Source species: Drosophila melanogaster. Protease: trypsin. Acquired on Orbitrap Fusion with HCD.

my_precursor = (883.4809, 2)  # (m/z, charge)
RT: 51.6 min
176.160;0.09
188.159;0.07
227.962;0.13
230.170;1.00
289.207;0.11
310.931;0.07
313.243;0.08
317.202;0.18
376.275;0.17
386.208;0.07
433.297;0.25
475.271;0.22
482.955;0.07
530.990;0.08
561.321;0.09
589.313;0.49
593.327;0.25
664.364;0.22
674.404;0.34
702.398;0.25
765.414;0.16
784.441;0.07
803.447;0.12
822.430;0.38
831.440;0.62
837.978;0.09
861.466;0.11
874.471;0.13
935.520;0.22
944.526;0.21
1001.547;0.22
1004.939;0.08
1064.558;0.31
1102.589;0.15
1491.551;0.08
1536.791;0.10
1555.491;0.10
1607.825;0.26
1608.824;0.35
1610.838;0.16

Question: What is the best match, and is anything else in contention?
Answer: (+229.16)-SGTNIELGTAC(+57.02)GK(+229.16)
Estimated confidence: 99%

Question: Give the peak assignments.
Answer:
230.17,intact tag
289.21,a1
317.20,b1
376.28,y1
433.30,y2
475.27,b3
561.32,a4
589.31,b4
593.33,y3
664.36,y4
674.40,a5
702.40,b5
765.41,y5
803.45,a6
822.43,y6
831.44,b6
874.47,precursor-H2O++
935.52,y7
944.53,b7
1001.55,b8
1064.56,y8
1102.59,b9